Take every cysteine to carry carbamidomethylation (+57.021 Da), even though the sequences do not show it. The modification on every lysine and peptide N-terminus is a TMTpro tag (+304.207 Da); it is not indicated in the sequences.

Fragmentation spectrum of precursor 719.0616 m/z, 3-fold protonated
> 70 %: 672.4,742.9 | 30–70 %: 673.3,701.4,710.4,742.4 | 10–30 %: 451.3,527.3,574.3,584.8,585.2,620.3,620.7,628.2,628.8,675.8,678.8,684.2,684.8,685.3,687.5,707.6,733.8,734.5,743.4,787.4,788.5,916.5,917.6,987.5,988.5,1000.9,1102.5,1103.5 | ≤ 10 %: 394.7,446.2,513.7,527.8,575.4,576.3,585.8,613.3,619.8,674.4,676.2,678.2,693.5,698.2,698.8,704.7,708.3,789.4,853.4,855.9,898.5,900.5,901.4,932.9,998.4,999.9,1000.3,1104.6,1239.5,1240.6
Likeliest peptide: LGVLTQHDSLDPEATVR (confidence 0.99)
PTMs: only the fixed ones | Elemental formula: C87[13C]7H156N24[15N]2O31 | Mass error: +1.1 ppm | Matched intensity: 52% | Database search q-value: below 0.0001 | Protein match: ATPase component of ABC transporter with duplicated ATPase domains (KY5_3347c, A0A291QA66) | Residues: 70-86 | Species: Streptomyces formicae | Observed mass: 2154.163 Da
Matched peaks: 446.2: y4+, 527.3: b7++, 574.3: b3+, 585.2: b8++, 620.7: y11++, 628.8: b9++, 672.4: y6+, 673.3: y6+ 13C, 684.2: y12++, 687.5: b4+, 742.9: b11++, 787.4: y7+, 788.5: b5+, 789.4: b5+ 13C, 855.9: b13++, 898.5: b6-H2O+, 900.5: y8+, 901.4: y8+ 13C, 916.5: b6+, 917.6: b6+ 13C, 987.5: y9+, 988.5: y9+ 13C, 1102.5: y10+, 1239.5: y11+

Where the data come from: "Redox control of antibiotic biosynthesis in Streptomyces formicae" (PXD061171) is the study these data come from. Organism(s): Streptomyces formicae. Conditions of this sample: material: whole-cell biomass; medium: SFM agar; time: 5 days growth. For digestion, trypsin was used. Run on Orbitrap Eclipse, fragmented with CID. Fragment tolerance: 0.5 m/z.